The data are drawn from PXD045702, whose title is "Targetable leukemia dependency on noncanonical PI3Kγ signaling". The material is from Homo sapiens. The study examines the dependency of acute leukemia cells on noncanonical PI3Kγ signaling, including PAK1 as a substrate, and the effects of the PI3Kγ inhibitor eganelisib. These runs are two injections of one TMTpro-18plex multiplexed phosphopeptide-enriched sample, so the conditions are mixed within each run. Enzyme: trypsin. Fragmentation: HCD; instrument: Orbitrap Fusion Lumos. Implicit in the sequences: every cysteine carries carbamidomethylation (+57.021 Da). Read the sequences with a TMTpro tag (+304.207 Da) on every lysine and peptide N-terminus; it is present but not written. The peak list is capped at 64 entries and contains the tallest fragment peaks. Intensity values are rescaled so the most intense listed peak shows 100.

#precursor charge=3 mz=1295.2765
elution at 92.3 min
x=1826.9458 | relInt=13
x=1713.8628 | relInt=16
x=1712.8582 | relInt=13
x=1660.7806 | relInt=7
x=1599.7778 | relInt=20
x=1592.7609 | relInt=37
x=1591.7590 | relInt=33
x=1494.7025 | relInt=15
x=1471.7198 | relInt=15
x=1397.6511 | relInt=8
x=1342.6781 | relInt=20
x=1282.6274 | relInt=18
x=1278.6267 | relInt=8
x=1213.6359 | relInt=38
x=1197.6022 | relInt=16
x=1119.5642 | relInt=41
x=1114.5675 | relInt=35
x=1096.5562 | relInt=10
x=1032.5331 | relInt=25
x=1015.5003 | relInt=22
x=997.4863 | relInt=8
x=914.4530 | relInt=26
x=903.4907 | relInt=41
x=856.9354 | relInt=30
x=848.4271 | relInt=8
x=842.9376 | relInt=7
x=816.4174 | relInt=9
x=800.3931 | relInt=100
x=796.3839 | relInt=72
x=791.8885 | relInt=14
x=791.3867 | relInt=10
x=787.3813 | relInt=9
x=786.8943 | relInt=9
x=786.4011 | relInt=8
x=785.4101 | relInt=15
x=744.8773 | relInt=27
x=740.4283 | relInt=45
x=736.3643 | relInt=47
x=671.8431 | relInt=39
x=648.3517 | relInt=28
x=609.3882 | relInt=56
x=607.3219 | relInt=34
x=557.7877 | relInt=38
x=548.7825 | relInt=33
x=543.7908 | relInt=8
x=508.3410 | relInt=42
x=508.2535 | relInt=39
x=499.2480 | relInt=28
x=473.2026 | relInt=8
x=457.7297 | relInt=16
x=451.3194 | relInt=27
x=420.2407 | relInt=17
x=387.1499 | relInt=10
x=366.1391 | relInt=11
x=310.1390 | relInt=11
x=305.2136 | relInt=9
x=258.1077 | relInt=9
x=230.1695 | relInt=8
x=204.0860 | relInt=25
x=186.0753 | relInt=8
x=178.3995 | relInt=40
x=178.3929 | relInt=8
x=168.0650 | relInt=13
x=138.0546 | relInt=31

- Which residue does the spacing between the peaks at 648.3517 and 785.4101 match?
  gap=137.0584; residue=histidine (H); residue mass=137.0589

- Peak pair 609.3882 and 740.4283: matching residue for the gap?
  The observed gap, 131.0401, agrees with the residue mass of methionine (M), 131.0405.

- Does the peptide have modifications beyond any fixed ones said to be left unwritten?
  Yes. The peptide carries the following: phosphorylation on S17.

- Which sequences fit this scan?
    DIDHETVVEEQIIGENS[+79.9663]PPDYSEYMTGK	99%

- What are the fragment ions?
  int. EQ 258.1077; intact tag 305.2136; int. PPD 310.1390; int. EEQ 387.1499; b1 420.2407; y1 451.3194; b5++ 457.7297; int. PPDY 473.2026; b6-H2O++ 499.2480; b6++ 508.2535; y2 508.3410; b7-H2O++ 548.7825; b7++ 557.7877; b8++ 607.3219; y3 609.3882; b3 648.3517; b9++ 671.8431; b10++ 736.3643; y4 740.4283; b4 785.4101; y11-H2O++ 787.3813; b11-H2O++ 791.3867; b11-H2O++ iso1 791.8885; y11++ 796.3839; b11++ 800.3931; b12-NH3++ 848.4271; b12++ 856.9354; y5 903.4907; b5 914.4530; b6-H2O 997.4863; b6 1015.5003; y6 1032.5331; b7-H2O 1096.5562; b7 1114.5675; y7 1119.5642; b8 1213.6359; y8 1282.6274; b9 1342.6781; y9 1397.6511; b10 1471.7198; y10 1494.7025; y11 1591.7590; y11 iso1 1592.7609; b11 1599.7778; y12-H3PO4 1660.7806; b12 1712.8582; b12 iso1 1713.8628

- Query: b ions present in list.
  b1, b3, b4, b5, b6, b7, b8, b9, b10, b11 and b12.

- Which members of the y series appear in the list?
  y1, y2, y3, y4, y5, y6, y7, y8, y9, y10 and y11.